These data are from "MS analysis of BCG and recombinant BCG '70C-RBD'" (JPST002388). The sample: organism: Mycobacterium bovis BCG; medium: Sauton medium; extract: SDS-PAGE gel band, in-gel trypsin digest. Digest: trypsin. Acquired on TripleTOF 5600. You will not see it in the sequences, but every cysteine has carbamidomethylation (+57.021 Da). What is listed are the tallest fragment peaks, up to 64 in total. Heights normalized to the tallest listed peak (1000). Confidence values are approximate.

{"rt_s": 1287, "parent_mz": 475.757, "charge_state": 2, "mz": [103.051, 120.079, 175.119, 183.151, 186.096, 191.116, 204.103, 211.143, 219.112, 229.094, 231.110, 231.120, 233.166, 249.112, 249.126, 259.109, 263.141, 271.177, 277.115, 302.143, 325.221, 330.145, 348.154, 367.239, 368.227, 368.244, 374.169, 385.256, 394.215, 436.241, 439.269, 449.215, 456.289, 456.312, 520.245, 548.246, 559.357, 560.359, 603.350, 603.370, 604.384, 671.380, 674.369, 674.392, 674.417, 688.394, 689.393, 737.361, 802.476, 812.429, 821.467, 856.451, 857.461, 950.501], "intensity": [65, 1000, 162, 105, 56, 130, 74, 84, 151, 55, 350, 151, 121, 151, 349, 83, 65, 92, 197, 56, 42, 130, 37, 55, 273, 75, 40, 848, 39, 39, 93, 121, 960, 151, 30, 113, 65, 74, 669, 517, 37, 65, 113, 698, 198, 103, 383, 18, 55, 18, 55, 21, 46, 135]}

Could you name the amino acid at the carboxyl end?
R, that is, arginine.

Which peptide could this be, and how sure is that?
* EFAFAPLR, 99%

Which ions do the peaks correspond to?
120.079: imm F
175.119: y1
183.151: internal PL-CO
191.116: internal FA-CO
211.143: internal PL
219.112: internal FA
249.126: a2
259.109: b2-H2O
271.177: y2-NH3
277.115: b2
330.145: b3-H2O
348.154: b3
367.239: y3-H2O
368.227: y3-NH3
385.256: y3
439.269: y4-NH3
456.289: y4
548.246: b5-H2O
603.370: y5
674.392: y6
821.467: y7
950.501: precursor

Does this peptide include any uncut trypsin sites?
Zero.